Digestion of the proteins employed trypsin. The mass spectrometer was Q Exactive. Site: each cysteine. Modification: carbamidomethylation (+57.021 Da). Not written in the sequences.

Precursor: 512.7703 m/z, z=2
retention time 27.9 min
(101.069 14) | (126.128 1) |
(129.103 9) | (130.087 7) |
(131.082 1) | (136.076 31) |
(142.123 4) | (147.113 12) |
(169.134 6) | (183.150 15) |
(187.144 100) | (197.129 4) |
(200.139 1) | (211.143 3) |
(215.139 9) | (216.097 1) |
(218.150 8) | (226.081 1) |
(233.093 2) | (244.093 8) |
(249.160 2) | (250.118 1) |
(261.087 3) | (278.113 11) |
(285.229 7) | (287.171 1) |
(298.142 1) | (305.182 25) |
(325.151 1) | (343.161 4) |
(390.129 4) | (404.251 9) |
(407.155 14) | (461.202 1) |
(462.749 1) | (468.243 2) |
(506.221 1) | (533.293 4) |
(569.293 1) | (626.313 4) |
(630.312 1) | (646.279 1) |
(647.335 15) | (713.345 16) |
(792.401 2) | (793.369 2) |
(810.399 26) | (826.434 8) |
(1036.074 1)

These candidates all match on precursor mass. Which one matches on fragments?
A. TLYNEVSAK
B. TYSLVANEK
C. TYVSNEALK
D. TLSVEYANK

Candidate A: TLYNEVSAK.

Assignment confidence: very high
Peak annotations: a2+ = 187.144 | imm. Y = 136.076 | y7+ = 810.399 | y3+ = 305.182 | y6+ = 647.335 | int. YNE = 407.155 | y1+ = 147.113 | int. YN = 278.113 | y1-H2O+ = 129.103 | y4+ = 404.251 | b2+ = 215.139 | int. NE = 244.093 | y2+ = 218.150 | y1-NH3+ = 130.087 | int. NEV = 343.161 | y5+ = 533.293 | b2-H2O+ = 197.129 | y7-NH3+ = 793.369 | y3-H2O+ = 287.171 | int. NEV-H2O = 325.151 | y2-H2O+ = 200.139 | int. NE-CO = 216.097 | int. YNEV = 506.221 | y6-NH3+ = 630.312 | int. YN-CO = 250.118 | int. NE-H2O = 226.081